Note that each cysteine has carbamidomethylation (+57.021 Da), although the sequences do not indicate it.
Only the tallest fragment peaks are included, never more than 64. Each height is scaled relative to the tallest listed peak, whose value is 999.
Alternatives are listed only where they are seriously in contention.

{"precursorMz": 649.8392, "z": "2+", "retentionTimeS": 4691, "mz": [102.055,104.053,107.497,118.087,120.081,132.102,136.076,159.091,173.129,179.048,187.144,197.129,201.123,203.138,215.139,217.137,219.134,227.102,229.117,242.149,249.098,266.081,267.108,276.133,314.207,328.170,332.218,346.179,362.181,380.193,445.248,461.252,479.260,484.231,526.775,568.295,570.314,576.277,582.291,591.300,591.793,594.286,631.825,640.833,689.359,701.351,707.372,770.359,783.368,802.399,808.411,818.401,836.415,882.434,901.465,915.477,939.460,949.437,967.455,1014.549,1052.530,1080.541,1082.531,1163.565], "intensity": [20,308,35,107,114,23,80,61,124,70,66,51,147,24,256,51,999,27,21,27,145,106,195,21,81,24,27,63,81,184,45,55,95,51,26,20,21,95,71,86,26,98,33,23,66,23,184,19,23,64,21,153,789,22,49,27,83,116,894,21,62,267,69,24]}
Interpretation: EHIVDLEMLTV (99%)
Calculated monoisotopic mass: 1297.6588 Da | Precursor mass error: +3.9 ppm | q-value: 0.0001 | From protein: EGF-containing fibulin-like extracellular matrix protein 1 (EFEMP1, Q12805) | Protein positions: 460-470 | Species: Homo sapiens | Observed mass: 1297.664 Da | Termini: one end was not made by the enzyme | Residues whose order the peaks leave open: E1-H2
Fragment matches: 219.134: y2 | 967.455: b8 | 836.415: b7 | 104.053: imm(M) | 1080.541: b9 | 215.139: LT internal | 267.108: b2 | 380.193: b3 | 707.372: b6 | 818.401: b7-H2O | 201.123: y2-H2O | 249.098: b2-H2O | 949.437: b8-H2O | 118.087: y1 | 594.286: b5 | 479.260: b4 | 576.277: b5-H2O | 591.300: b10^2 | 939.460: a8 | 314.207: y3-H2O | 362.181: b3-H2O | 582.291: b10-H2O^2 | 689.359: b6-H2O | 187.144: LT-CO internal | 802.399: y7-H2O | 346.179: MLT internal | 461.252: b4-H2O | 484.231: b8^2 | 197.129: LT-H2O internal | 901.465: y8-H2O | 445.248: y4-H2O | 332.218: y3 | 328.170: MLT-H2O internal | 1163.565: b10-H2O | 640.833: precursor-H2O^2 | 1014.549: y9-H2O | 229.117: DL internal | 102.055: a1

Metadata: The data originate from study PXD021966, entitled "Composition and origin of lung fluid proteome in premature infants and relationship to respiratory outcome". Taxonomy: Homo sapiens. Recorded for this sample: material: tracheal aspirate; clinical group: intubated premature infant with lung injury. Cleavage enzyme: trypsin. Acquisition details: instrument Q Exactive, fragmentation HCD.